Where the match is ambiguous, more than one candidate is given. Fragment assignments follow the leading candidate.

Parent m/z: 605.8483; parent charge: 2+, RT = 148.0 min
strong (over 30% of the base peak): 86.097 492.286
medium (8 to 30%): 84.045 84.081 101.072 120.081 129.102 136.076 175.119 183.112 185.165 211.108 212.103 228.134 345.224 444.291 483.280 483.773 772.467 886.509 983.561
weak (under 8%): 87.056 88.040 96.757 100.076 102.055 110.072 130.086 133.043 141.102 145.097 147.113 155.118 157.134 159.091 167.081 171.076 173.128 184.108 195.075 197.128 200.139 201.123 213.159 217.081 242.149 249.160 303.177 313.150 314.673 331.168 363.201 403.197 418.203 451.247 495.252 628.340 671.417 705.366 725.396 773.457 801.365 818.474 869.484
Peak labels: y1 +R at 175.119, y3 +GI at 345.224, y4 +V at 444.291, y6 +NL at 671.417, y7 +T at 772.467, y8 +N at 886.509, y9 +P at 983.561, y9(2+) at 492.286, b2 +LN at 228.134, y8-NH3 at 869.484, y9-H2O(2+) at 483.280, y9-NH3(2+) at 483.773, b2-NH3 at 211.108, a2 at 200.139, internal NP-CO at 184.108, internal LV-CO at 185.165, internal NP at 212.103, internal LV at 213.159, internal PNT at 313.150, immonium L/I at 86.097, immonium N at 87.056
Leading candidate: LNPNTNLVGIR
How sure: almost certain
Modified residues: none
Bonds covered: 7 of 10
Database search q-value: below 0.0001
From protein: Threonylcarbamoyl-AMP synthase (TRIADDRAFT_25776, B3RY49)

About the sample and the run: Source organism: Trichoplax sp. H2. Conditions of this sample: material: whole animals. Digested with trypsin. Acquisition: HCD on Q Exactive.